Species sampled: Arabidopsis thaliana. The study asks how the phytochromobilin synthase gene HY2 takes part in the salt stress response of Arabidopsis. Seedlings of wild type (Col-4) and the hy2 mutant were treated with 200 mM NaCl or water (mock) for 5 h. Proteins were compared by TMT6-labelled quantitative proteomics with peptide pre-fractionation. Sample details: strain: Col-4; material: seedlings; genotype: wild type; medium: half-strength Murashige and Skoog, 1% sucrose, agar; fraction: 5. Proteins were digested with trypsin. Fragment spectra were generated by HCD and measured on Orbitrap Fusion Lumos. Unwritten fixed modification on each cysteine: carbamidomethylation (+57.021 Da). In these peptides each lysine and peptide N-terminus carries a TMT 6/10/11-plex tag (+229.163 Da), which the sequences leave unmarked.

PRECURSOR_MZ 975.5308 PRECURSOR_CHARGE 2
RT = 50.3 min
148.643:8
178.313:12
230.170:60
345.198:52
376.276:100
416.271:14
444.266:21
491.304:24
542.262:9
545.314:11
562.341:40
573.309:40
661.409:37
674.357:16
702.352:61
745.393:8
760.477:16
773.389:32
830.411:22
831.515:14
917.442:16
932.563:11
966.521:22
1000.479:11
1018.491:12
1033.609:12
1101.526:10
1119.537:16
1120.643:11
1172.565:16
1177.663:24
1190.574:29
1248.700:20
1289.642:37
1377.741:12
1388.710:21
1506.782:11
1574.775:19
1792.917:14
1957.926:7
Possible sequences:
* DVEEAGSTTAVVADK (99%)
Molecular formula: C77[13C]8H142N18[15N]2O31
Monoisotopic mass: 1949.0359 Da
Mass error: +5.7 ppm
Intensity explained: 95%
Backbone bonds with an ion: 14 of 14
Peak annotations:
148.643:8 <?>
178.313:12 <?>
230.170:60 <intact tag>
345.198:52 <b1>
376.276:100 <y1>
416.271:14 <a2>
444.266:21 <b2>
491.304:24 <y2>
542.262:9 <?>
545.314:11 <a3>
562.341:40 <y3>
573.309:40 <b3>
661.409:37 <y4>
674.357:16 <a4>
702.352:61 <b4>
745.393:8 <a5>
760.477:16 <y5>
773.389:32 <b5>
830.411:22 <b6>
831.515:14 <y6>
917.442:16 <b7>
932.563:11 <y7>
966.521:22 <prec-H2O^2>
1000.479:11 <b8-H2O>
1018.491:12 <b8>
1033.609:12 <y8>
1101.526:10 <b9-H2O>
1119.537:16 <b9>
1120.643:11 <y9>
1172.565:16 <b10-H2O>
1177.663:24 <y10>
1190.574:29 <b10>
1248.700:20 <y11>
1289.642:37 <b11>
1377.741:12 <y12>
1388.710:21 <b12>
1506.782:11 <y13>
1574.775:19 <b14>
1792.917:14 <?>
1957.926:7 <?>